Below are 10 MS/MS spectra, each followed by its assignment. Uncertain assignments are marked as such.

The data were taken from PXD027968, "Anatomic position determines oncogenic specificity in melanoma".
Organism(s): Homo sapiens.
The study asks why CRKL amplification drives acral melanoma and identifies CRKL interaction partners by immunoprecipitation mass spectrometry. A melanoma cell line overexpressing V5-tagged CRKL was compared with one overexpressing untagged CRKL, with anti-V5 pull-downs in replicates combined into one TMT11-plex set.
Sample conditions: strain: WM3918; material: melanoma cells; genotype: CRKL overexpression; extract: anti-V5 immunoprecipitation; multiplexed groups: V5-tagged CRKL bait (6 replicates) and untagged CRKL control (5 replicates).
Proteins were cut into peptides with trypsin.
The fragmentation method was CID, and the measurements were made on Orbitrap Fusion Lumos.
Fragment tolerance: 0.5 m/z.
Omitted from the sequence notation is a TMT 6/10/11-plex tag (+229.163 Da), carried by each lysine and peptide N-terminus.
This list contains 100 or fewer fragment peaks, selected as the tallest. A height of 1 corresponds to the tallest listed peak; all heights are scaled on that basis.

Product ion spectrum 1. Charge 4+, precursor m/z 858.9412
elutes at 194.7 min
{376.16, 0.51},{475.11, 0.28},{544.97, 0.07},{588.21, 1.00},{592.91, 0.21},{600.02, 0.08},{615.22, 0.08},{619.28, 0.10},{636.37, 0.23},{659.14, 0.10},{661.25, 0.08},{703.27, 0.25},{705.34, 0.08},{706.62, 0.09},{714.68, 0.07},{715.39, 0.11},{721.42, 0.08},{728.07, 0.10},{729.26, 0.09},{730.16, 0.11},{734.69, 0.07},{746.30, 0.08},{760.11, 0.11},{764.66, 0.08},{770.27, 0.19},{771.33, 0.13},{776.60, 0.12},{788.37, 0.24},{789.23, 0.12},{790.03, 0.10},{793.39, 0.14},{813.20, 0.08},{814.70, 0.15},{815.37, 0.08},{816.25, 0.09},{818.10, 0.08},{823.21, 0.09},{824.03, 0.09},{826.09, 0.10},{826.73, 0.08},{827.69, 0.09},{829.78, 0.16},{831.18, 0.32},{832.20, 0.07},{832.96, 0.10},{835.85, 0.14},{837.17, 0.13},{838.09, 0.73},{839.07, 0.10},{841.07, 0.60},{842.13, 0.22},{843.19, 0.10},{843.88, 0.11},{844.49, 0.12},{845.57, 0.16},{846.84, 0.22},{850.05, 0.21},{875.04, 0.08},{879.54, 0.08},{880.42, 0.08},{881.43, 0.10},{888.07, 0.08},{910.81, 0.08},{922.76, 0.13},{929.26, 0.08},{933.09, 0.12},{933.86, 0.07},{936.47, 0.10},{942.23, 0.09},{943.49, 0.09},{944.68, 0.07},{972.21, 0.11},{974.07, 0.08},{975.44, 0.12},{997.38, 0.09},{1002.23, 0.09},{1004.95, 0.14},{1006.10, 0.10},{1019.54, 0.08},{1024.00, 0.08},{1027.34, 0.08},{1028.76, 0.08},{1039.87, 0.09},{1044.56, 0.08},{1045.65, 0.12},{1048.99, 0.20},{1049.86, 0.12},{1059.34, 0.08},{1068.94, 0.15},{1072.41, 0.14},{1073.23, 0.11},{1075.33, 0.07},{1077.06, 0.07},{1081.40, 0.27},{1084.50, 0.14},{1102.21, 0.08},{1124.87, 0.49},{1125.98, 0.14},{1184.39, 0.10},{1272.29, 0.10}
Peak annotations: y(5) at 659.14, y(6) +E at 788.37, y(9) +STV at 1075.33, y(10) 2+ +V at 588.21, y(15) 2+ at 835.85, y(19) 2+ at 1124.87, b(6) at 841.07, b(9) +TNQ at 1184.39, b(16) 2+ at 1045.65, b(5) or y(6)-H2O at 770.27, y(6) iso1 at 789.23, b(6) iso1 at 842.13
Putative peptide: ELQGLATNQPFFWEAQAPVSTVEQLDQR at M+1
Confidence in the match: 0.98
Theoretical neutral mass: 3430.7360 Da
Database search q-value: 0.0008
Source protein: Probable ATP-dependent RNA helicase DDX49 (DDX49, Q9Y6V7)
Organism: Homo sapiens
Order taken from the database: E1-A6, T7-Q9, P10-W13, E14-Q16, A17-P18, S20-V22, Q24-R28

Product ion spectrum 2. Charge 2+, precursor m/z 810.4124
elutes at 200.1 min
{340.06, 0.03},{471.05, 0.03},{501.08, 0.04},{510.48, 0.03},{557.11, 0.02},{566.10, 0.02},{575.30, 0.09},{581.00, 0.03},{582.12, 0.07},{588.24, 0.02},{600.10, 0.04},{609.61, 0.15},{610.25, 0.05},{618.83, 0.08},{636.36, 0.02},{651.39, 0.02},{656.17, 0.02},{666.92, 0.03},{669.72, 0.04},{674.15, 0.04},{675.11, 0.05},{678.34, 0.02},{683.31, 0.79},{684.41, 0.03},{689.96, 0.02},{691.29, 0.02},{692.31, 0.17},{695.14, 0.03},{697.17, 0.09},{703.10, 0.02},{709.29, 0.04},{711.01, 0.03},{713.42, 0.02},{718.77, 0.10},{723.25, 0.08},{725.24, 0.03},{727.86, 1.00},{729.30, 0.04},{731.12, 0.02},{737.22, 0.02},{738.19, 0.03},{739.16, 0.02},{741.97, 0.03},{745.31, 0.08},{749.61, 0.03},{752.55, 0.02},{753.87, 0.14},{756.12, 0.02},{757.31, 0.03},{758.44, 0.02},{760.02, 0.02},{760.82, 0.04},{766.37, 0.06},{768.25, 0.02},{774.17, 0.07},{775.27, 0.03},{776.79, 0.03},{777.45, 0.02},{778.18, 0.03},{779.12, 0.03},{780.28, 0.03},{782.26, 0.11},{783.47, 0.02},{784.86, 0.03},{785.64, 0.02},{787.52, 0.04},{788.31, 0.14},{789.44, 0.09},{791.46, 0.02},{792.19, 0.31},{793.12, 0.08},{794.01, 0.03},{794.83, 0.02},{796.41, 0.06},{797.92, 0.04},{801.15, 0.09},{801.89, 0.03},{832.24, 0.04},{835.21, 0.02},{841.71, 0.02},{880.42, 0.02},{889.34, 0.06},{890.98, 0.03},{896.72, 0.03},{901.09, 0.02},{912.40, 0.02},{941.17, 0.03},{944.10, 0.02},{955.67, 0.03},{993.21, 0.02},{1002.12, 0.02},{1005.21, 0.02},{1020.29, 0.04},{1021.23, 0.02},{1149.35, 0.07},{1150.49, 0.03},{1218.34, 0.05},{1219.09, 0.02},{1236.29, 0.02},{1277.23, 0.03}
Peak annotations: y(4) at 471.05, y(5) +E at 600.10, y(6) +M at 731.12, y(7) +T at 832.24, b(3) +LSA at 501.08, b(4) +S at 588.24, b(5) +S at 675.11, b(6) +L at 788.31, b(7) +T at 889.34, b(8) +M at 1020.29, b(9) +E at 1149.35, y(5)-H2O at 582.12, precursor-H2O 2+ at 801.15, b(6) iso1 at 789.44, b(8) iso1 at 1021.23, b(9) iso1 at 1150.49
Putative peptide: LSASSLTMESFAF
Confidence in the match: 0.90
Theoretical neutral mass: 1618.8116 Da
Error: -0.8 ppm
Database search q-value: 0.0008
Source protein: Heterogeneous nuclear ribonucleoprotein U (HNRNPU, Q00839)
Organism: Homo sapiens
Order taken from the database: L1-A3, S10-F13

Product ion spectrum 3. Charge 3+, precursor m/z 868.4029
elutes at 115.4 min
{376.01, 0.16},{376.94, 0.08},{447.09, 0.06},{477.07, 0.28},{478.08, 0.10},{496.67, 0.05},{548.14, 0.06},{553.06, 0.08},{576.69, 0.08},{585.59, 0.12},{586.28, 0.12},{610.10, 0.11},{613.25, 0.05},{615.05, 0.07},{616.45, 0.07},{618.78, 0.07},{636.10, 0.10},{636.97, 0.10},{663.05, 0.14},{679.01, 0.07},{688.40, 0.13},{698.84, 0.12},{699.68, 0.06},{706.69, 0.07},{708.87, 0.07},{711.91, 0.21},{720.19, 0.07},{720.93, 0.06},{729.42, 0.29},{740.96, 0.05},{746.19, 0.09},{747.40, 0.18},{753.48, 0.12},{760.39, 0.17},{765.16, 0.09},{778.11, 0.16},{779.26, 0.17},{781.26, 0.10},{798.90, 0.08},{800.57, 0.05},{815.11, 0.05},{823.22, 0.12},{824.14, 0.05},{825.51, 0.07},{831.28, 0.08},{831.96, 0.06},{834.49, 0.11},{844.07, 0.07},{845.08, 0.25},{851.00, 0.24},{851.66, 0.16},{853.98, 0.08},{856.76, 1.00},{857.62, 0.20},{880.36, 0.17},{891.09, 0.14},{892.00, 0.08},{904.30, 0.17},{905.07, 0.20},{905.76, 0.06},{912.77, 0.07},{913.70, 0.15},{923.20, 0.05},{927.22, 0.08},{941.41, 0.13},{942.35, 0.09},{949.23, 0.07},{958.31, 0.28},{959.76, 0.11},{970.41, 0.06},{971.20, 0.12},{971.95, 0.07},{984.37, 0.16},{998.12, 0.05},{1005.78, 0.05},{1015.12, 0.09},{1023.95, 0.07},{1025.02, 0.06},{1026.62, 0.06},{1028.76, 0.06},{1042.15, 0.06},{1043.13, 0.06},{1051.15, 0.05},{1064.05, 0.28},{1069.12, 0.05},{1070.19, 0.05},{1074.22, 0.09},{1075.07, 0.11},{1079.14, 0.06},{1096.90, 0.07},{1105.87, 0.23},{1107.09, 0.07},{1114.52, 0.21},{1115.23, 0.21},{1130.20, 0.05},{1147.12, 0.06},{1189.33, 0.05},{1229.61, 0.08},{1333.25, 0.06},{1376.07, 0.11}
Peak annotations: y(1) +K at 376.01, y(2) +T at 477.07, y(3) +A at 548.14, y(4) +D at 663.05, y(5) +D at 778.11, y(6) +Y at 941.41, y(11) 2+ at 765.16, y(15) 2+ at 949.23, b(8) at 1074.22, b(9) +D at 1189.33, b(11) 2+ +GE at 688.40, b(12) 2+ +W at 781.26, b(17) 2+ at 1064.05, y(6)-H2O at 923.20, b(9)-H2O 2+ at 586.28, b(14)-H2O 2+ at 904.30, b(18) 2+ or y(18)-H2O 2+ at 1114.52, y(2) iso1 at 478.08, y(6) iso1 at 942.35
Putative peptide: QYANDN[Ammonia-loss]GVDGEWTYDDATK
Confidence in the match: 0.50
Next best: Q[Ammonia-loss]YANDNGVDGEWTYDDATK [0.10]; QYAN[Ammonia-loss]DNGVDGEWTYDDATK [0.10]
The doubt is over which residue is modified.

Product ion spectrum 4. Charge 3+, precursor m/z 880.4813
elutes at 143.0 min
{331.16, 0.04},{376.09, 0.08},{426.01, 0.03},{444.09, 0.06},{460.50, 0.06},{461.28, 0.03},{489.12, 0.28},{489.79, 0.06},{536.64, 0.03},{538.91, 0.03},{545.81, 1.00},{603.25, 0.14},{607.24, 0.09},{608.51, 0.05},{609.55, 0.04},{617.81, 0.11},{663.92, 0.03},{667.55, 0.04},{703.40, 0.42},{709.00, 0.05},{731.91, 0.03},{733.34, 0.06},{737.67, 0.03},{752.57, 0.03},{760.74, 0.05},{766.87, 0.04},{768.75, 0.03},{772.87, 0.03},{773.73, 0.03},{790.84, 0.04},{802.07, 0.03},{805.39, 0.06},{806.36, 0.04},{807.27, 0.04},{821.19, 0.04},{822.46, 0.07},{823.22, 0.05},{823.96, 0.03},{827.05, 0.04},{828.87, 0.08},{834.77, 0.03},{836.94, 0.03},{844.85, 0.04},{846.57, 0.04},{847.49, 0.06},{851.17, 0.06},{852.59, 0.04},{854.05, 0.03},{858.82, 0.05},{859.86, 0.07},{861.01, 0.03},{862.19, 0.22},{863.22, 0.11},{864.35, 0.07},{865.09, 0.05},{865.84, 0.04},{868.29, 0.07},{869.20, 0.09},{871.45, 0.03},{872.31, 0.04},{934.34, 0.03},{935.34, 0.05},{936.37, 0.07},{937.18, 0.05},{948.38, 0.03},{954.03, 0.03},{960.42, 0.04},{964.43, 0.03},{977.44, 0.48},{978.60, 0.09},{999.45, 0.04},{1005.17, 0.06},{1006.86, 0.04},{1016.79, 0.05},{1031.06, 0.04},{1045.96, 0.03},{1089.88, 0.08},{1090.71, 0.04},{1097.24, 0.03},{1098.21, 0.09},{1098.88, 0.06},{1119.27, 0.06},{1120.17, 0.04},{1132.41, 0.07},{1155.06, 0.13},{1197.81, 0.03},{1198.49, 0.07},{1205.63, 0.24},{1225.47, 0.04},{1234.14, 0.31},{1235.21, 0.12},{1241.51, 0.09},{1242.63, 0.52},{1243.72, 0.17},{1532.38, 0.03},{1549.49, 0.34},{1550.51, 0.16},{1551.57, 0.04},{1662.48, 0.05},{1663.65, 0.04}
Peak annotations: y(1) +K at 376.09, y(2) +K at 733.34, y(4) +PF at 977.44, y(4) 2+ at 489.12, y(6) +DL at 1205.63, y(6) 2+ at 603.25, y(8) 2+ +AE at 703.40, y(9) 2+ +D at 760.74, y(15) 2+ at 1098.21, y(16) 2+ +L at 1155.06, b(1) +T at 331.16, b(2) +L at 444.09, b(3) +Y at 607.24, b(6) +D[Dehydrated]FP at 948.38, b(9) 2+ +GND at 617.81, b(12) +AED at 1549.49, b(16) 2+ at 1132.41, y(10) 3+ or y(5) 2+ at 545.81, y(4) iso1 at 978.60, b(12) iso1 at 1550.51
Putative peptide: TLYD[Dehydrated]FPGNDAEDLPFKK
Confidence in the match: 0.85
Theoretical neutral mass: 2638.4251 Da
Error: -1.2 ppm
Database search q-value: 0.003
Source protein: Crk-like protein (CRKL, P46109)
Organism: Homo sapiens
Order taken from the database: D4-P6, G7-N8, A10-E11, P14-F15

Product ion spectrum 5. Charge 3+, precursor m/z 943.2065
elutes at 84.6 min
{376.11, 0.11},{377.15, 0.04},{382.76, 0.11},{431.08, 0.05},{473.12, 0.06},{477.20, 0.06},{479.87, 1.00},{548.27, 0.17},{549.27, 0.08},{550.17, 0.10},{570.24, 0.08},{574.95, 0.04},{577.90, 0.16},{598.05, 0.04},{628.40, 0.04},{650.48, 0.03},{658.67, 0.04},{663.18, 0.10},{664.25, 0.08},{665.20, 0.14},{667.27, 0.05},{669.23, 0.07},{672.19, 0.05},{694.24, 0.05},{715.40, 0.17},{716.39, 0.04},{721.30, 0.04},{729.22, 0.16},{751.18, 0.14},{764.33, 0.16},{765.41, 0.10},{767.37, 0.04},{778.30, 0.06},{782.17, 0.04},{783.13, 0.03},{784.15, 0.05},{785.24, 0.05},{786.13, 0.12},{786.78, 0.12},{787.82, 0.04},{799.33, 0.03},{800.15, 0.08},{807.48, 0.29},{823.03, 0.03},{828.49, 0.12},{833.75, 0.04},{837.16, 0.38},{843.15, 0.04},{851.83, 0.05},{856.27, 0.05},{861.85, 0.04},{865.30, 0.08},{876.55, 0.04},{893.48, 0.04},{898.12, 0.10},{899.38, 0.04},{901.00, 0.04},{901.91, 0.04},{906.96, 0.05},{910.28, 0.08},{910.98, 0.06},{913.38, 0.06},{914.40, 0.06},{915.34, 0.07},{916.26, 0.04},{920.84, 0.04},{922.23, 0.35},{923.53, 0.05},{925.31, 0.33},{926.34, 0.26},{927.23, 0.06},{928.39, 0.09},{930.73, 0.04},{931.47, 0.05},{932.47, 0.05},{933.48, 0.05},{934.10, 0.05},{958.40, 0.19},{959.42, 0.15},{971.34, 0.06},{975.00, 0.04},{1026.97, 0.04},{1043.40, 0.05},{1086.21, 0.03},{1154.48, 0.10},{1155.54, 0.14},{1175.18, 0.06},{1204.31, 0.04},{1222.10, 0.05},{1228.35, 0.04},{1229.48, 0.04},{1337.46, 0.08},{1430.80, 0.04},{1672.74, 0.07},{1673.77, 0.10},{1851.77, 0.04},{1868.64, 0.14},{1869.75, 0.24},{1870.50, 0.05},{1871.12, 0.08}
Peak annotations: y(1) +K at 376.11, y(2) +P at 473.12, y(3) +P at 570.24, y(4) +P at 667.27, y(5) +P at 764.33, y(5) 2+ at 382.76, y(7) +PP at 958.40, y(7) 2+ at 479.87, y(9) +PV at 1154.48, y(9) 2+ at 577.90, b(7) at 915.34, b(8) +Q at 1043.40, b(13) 2+ at 751.18, b(14) 2+ +A at 786.78, b(15) +T at 1672.74, b(15) 2+ at 837.16, b(17) +PV at 1868.64, b(12) 2+ or b(5) at 715.40, y(1) iso1 at 377.15, y(5) iso1 at 765.41, b(7) iso1 at 916.26
Putative peptide: TLSSPSLQTDGIAATPVPPPPPPK at M+1
Confidence in the match: 0.99
Theoretical neutral mass: 2825.5944 Da
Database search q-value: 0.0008
Source protein: Dedicator of cytokinesis protein 5 (DOCK5, Q9H7D0)
Organism: Homo sapiens
Order taken from the database: T1-L7, T9-A13, P16-V17

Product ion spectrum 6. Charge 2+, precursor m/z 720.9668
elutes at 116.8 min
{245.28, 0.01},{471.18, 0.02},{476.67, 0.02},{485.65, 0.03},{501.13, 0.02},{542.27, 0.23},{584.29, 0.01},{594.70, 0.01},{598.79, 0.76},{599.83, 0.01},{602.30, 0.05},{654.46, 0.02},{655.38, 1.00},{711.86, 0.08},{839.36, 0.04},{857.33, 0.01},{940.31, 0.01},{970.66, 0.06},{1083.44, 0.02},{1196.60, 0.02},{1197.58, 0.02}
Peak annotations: y(4) at 471.18, b(3) +ASI at 501.13, b(4) +T at 602.30, b(7) +PGT at 857.33, b(8) +I at 970.66, b(9) +L at 1083.44, b(9) 2+ at 542.27, b(10) +I at 1196.60, precursor-H2O 2+ at 711.86, b(10) iso1 at 1197.58
Putative peptide: ASITPGTILIIL
Confidence in the match: 0.90
Theoretical neutral mass: 1439.9166 Da
Error: +1.7 ppm
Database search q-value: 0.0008
Source protein: Large ribosomal subunit protein eL6 (RPL6, Q02878)
Organism: Homo sapiens
Order taken from the database: A1-I3, P5-T7

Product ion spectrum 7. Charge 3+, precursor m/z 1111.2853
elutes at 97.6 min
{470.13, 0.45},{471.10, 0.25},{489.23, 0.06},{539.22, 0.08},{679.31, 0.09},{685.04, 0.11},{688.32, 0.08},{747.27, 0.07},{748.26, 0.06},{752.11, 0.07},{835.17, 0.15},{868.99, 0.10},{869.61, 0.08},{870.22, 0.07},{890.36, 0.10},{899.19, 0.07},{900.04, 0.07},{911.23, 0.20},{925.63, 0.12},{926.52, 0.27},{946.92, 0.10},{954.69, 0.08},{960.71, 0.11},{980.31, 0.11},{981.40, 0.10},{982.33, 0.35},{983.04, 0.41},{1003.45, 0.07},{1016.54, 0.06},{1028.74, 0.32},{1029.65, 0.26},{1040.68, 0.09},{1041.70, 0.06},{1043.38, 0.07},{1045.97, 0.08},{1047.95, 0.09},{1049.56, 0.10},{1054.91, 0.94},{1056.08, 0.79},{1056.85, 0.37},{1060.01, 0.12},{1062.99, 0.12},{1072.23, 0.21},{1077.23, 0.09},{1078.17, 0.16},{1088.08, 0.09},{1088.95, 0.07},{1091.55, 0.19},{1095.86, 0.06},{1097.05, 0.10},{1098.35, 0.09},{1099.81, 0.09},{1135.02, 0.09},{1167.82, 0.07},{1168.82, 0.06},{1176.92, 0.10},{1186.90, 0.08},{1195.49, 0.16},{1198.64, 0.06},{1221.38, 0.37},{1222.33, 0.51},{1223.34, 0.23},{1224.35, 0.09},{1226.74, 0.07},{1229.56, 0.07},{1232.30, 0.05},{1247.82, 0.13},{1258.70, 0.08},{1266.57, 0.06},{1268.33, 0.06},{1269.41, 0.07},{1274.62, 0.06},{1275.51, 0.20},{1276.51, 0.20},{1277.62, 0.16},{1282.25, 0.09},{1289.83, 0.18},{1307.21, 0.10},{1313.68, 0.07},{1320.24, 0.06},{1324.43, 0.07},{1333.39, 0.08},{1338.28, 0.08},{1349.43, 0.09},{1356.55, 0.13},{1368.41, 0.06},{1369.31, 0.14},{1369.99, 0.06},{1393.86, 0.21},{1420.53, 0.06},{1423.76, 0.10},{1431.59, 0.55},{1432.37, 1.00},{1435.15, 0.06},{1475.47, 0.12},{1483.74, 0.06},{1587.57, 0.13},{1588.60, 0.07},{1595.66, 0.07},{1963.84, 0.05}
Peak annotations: y(4) at 470.13, y(10) at 980.31, y(13) +PSG at 1221.38, y(14) +F at 1368.41, y(21) 2+ at 1028.74, y(29) 2+ at 1423.76, b(8) 2+ at 539.22, b(10) +PT at 1275.51, b(15) 2+ at 868.99, b(16) 2+ +L at 925.63, b(17) 2+ +L at 982.33, b(27) 2+ at 1431.59, y(7)-NH3 at 752.11, a(8) at 1049.56, b(10) iso1 at 1276.51
Putative peptide: VRPVLPGEPTPPPGLLLFPSGPGGPSDPPTR at M+1
Confidence in the match: 0.65

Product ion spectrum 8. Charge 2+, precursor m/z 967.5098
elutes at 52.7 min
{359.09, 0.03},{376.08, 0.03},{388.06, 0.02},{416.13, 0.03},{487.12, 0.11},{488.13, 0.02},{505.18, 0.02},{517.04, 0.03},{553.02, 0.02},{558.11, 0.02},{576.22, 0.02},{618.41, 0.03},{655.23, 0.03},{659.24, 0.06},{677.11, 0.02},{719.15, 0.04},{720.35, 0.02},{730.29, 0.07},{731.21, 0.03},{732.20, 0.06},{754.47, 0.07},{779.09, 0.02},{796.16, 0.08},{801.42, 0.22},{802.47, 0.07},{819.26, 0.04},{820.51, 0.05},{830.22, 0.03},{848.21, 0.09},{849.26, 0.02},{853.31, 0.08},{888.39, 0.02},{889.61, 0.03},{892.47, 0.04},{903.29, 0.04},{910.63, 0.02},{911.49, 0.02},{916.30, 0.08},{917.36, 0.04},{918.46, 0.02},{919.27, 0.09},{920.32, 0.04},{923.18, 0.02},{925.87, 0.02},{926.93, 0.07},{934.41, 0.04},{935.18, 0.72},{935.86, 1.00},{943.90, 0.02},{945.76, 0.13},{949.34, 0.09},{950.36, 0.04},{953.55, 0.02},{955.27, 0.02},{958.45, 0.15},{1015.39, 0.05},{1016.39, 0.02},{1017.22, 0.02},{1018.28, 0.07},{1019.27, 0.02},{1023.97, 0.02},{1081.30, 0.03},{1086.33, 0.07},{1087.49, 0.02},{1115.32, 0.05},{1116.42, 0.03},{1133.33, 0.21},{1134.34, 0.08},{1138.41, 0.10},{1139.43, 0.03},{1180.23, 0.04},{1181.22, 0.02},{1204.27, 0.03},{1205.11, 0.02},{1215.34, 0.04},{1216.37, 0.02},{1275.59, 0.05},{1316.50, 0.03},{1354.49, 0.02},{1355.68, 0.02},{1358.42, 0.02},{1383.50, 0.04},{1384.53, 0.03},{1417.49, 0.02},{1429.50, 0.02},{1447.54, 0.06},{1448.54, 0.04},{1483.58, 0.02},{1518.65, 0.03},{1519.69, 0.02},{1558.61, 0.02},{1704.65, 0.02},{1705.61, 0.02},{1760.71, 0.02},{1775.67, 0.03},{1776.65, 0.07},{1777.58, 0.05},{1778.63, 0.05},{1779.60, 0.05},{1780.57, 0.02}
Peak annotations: y(1) +K at 376.08, y(2) +E at 505.18, y(3) +A at 576.22, y(4) +T[Dehydrated] at 659.24, y(5) +A at 730.29, y(6) +A at 801.42, y(7) +D at 916.30, y(8) +V at 1015.39, y(9) +A at 1086.33, y(11) +TE at 1316.50, y(12) +T at 1417.49, y(13) +T at 1518.65, b(2) +GE at 416.13, b(3) +T at 517.04, b(5) +TT at 719.15, b(6) +E at 848.21, b(7) +A at 919.27, b(8) +V at 1018.28, b(9) +D at 1133.33, b(10) +A at 1204.27, b(11) +A at 1275.59, b(13) +T[Dehydrated]A at 1429.50, b(14) +E at 1558.61, y(1)-NH3 at 359.09, y(2)-H2O at 487.12, b(6)-H2O at 830.22, b(9)-H2O at 1115.32, precursor-H2O 2+ at 958.45, y(5) iso1 at 731.21, y(6) iso1 at 802.47, b(6) iso1 at 849.26, y(7) iso1 at 917.36, b(7) iso1 at 920.32, y(8) iso1 at 1016.39, b(8) iso1 at 1019.27, y(9) iso1 at 1087.49, b(9)-H2O iso1 at 1116.42, b(9) iso1 at 1134.34, b(10) iso1 at 1205.11, y(13) iso1 at 1519.69
Putative peptide: GETTTEAVDAAT[Dehydrated]AEK
Confidence in the match: 0.55
Next best: GETTTEAVDAATAE[Dehydrated]K [0.35]
The doubt is over which residue is modified.
Source protein: Immunoglobulin G-binding protein G (spg, P06654)
Organism: Streptococcus sp.

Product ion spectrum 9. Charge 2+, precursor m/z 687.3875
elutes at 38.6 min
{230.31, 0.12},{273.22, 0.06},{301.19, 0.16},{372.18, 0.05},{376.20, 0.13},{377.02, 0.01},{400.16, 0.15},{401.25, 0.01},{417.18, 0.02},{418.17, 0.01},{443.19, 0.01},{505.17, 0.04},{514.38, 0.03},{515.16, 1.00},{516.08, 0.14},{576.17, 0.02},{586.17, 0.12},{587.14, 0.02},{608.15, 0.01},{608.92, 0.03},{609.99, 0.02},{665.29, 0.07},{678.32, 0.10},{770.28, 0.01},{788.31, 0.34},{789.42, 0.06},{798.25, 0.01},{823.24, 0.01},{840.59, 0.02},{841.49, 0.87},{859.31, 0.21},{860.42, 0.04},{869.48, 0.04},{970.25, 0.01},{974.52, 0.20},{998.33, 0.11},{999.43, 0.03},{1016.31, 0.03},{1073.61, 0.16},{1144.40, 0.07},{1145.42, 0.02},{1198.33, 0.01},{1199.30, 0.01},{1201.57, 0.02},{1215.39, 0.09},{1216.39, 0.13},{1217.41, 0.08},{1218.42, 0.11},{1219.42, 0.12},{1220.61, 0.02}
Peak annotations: y(1) +K at 376.20, y(2) +E at 505.17, y(3) +A at 576.17, y(5) +E[Dehydrated]T at 788.31, y(6) +A at 859.31, y(7) +D at 974.52, y(8) +V at 1073.61, b(1) +A at 301.19, b(2) +V at 400.16, b(3) +D at 515.16, b(4) +A at 586.17, b(7) +E[Dehydrated]TA at 869.48, b(8) +E at 998.33, a(1) at 273.22, a(2) at 372.18, precursor-H2O 2+ at 678.32, y(1) iso1 at 377.02, b(2) iso1 at 401.25, b(3) iso1 at 516.08, b(4) iso1 at 587.14, y(5) iso1 at 789.42, y(6) iso1 at 860.42, b(8) iso1 at 999.43
Putative peptide: AVDAE[Dehydrated]TAEK
Confidence in the match: 0.55
Next best: AVDAET[Dehydrated]AEK [0.35]
The doubt is over which residue is modified.
Source protein: Immunoglobulin G-binding protein G (spg, P06654)
Organism: Streptococcus sp.

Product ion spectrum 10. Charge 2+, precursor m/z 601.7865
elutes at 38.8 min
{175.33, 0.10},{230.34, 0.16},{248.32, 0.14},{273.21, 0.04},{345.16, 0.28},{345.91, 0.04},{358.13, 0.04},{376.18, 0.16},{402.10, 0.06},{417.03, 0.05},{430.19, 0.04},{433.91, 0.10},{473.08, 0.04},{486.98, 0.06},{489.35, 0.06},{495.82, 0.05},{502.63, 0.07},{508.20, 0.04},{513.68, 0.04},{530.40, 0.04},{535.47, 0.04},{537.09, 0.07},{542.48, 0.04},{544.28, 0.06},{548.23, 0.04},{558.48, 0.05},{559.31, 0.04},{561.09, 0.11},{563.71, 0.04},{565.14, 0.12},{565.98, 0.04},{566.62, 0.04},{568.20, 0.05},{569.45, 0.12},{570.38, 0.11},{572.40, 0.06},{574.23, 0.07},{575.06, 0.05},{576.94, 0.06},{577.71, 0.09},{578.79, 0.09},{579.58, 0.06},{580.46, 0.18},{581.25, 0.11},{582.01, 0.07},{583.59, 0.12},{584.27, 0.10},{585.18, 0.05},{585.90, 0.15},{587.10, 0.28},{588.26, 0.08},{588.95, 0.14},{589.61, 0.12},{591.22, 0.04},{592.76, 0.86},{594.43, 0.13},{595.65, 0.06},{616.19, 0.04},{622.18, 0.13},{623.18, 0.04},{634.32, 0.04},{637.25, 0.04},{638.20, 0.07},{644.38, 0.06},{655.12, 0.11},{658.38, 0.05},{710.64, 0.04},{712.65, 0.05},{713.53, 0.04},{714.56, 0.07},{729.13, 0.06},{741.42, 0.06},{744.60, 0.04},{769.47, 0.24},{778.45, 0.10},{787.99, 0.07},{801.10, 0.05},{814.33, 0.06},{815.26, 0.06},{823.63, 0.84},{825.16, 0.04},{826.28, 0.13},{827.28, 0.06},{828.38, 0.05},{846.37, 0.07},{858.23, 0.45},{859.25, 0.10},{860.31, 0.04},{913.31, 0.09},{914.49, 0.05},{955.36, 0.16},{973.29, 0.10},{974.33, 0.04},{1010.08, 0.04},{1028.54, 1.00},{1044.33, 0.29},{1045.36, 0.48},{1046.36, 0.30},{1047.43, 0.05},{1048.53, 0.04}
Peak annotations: y(6) at 638.20, y(8) +GY at 858.23, b(1) +D at 345.16, b(2) +G at 402.10, b(3) +Y at 565.14, b(4) +G at 622.18, b(6) +FG at 826.28, b(7) +S at 913.31, b(8) +D at 1028.54, y(4)-NH3 at 417.03, a(3) at 537.09, precursor-H2O 2+ at 592.76, b(3) iso1 at 565.98, b(4) iso1 at 623.18, b(6) iso1 at 827.28, y(8) iso1 at 859.25, b(7) iso1 at 914.49
Putative peptide: DGYGFGSDR
Confidence in the match: 0.99
Theoretical neutral mass: 1201.5567 Da
Error: +1.5 ppm
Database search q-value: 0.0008
Order taken from the database: F5-G6